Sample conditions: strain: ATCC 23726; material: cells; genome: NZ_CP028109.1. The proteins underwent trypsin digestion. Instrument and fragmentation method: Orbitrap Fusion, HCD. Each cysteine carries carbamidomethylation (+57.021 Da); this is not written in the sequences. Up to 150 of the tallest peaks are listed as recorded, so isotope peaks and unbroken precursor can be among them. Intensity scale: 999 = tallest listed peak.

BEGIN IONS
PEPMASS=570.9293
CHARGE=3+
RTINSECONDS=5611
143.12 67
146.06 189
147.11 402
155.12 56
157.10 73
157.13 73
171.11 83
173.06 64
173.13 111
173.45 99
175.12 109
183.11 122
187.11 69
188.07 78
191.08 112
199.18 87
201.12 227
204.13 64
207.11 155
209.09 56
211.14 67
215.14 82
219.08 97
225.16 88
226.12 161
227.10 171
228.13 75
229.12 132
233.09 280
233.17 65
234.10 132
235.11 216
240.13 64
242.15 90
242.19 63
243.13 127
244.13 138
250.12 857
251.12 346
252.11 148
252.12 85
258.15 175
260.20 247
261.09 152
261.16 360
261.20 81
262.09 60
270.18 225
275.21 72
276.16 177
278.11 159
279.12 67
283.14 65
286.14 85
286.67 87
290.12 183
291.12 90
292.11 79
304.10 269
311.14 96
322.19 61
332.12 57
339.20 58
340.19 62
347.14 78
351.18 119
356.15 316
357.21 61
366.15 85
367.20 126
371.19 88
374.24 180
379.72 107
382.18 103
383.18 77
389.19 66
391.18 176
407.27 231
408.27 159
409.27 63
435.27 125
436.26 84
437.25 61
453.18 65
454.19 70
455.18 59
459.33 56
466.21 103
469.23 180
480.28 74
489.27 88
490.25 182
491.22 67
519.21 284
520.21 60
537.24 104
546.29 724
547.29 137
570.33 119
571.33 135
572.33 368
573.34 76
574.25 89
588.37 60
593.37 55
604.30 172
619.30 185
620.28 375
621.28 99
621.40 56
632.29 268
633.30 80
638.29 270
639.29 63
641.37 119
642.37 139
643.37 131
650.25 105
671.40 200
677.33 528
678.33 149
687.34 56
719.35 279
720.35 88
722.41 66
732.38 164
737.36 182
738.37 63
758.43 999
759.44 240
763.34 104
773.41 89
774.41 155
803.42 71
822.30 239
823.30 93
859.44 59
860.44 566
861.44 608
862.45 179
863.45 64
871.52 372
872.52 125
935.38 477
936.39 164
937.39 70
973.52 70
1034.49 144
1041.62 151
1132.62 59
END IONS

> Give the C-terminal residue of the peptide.
Lysine (K)

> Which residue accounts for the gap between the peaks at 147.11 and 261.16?
Measured gap 114.05 versus residue mass 114.04: a match to asparagine (N).

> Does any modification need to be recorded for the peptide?
No reportable modification.

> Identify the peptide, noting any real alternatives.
{"IPEEYMGDVMGDLNK": "99%"}

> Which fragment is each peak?
147.11	y1
211.14	b2
244.13	y2-NH3
261.16	y2
340.19	b3
357.21	y3-NH3
374.24	y3
469.23	b4
489.27	y4
546.29	y5
547.29	y5 13C
604.30	a5
632.29	b5
633.30	b5 13C
677.33	y6
678.33	y6 13C
763.34	b6
935.38	b8
936.39	b8 13C
937.39	b8 13C2
Probably co-isolated: GGHVDATVLGALEVDEK (3+), giving b3 252.11, y2 276.16, b4 351.18, y3 391.18, b5 466.21, y4 490.25, b6 537.24, y5 619.30, b7 638.29, y6 732.38, b8 737.36, y7 803.42, y8 860.44, y9 973.52